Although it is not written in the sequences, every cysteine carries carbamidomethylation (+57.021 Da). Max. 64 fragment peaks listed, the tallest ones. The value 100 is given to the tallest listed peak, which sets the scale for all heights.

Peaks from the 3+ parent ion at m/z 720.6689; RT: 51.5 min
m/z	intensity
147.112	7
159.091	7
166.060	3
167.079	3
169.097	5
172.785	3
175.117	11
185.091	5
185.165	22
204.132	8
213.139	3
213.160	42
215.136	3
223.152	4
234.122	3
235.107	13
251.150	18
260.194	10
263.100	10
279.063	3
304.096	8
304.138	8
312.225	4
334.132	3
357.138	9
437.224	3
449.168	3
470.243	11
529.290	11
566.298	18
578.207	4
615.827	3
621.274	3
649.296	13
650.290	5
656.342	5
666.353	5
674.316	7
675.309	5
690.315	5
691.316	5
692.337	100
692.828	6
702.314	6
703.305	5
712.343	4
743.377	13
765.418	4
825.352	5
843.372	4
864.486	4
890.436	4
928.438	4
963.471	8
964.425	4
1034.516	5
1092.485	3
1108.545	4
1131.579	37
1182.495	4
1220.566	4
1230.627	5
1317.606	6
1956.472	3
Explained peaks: 175.12 y1 | 470.24 y4 | 656.34 y6 | 743.38 y7 | 890.44 y8 | 1220.57 y12 | 1317.61 y13 | 251.15 b2 | 437.22 b3 | 712.34 b6 | 843.37 b7 | 650.29 y13-H2O++ | 825.35 b7-H2O | 223.15 a2 | 159.09 W immonium
Hits:
1. LHWSTSMPSGDAFSSVGTHR [99%]
Mods: none
Error: -0.3 ppm
Protein match: Ceramide transfer protein (CERT1, Q9GKI7)
Residues: 347-366
Protein's organism: Bos taurus
Stretches of unproven order: L1-H2, S4-S6, S9-A12, S15-V16, G17-H19

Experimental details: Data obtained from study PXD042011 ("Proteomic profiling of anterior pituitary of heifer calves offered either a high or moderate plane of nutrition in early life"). Organism(s): Bos taurus. Experimental condition: material: anterior pituitary; time: 21 weeks of age. The sample was digested using trypsin. For these measurements the instrument was Q Exactive HF and fragmentation was done by HCD.